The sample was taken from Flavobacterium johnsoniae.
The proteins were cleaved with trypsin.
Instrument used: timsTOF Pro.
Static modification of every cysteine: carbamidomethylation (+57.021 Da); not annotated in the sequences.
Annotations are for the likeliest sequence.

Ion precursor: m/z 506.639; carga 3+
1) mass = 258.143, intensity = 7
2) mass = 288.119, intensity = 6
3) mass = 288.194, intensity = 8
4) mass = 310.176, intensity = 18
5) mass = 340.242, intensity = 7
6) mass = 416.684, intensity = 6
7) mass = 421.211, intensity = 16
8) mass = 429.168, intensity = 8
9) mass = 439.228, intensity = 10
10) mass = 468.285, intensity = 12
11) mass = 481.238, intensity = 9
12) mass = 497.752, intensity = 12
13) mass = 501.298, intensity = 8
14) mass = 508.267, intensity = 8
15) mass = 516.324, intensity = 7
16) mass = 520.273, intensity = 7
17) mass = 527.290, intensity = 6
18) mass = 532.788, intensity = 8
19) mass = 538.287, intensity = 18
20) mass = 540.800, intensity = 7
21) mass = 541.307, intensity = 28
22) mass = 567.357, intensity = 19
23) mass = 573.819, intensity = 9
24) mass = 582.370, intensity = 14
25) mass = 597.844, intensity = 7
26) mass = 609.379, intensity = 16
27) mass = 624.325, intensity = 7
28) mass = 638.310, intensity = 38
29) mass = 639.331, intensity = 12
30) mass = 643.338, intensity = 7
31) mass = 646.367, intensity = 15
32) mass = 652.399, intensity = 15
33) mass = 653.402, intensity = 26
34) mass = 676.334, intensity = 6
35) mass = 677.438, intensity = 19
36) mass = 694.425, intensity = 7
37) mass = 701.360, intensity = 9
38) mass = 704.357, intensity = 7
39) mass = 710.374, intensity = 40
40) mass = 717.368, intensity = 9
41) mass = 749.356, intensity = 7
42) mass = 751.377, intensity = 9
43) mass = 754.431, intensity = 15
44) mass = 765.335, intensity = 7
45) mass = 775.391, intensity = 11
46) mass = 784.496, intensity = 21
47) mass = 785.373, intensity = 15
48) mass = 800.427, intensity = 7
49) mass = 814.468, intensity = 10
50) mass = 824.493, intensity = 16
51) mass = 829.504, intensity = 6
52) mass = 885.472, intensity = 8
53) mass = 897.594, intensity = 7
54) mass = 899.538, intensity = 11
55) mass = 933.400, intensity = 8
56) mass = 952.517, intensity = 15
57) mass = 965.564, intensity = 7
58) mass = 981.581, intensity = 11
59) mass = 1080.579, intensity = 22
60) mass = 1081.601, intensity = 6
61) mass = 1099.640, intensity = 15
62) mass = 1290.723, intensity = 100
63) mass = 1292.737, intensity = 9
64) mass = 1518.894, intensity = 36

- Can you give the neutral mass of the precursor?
  Take the m/z, subtract 1.00728, multiply what remains by 3, and you get 1516.895 Da.

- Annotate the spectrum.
  y2 +YK 310.176
y4 +VE 538.287
y5 +T 639.331
y6 +A 710.374
y8 +EI 952.517
y9 +K 1080.579
y9++ 540.800
y11 +PL 1290.723
y3-H2O 421.211
y4-H2O 520.273
b6-H2O 677.438
internal PLKE 468.285
internal PLKEIA 652.399

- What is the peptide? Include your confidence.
  KVPLKEIATVEYK - 99%

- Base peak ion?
  It is y11 at m/z 1290.723: the last 11 residues (PLKEIATVEYK), charge 1+.

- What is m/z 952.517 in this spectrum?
  mz=952.517; ion=y8; description=the last 8 residues (EIATVEYK), charge 1+

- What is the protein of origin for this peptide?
  Cobalt-zinc-cadmium resistance protein CzcA (SAMN05444388_10749, A0A1M5QJB6), residues 791 to 803 (not unique: other genes encoding it, 1).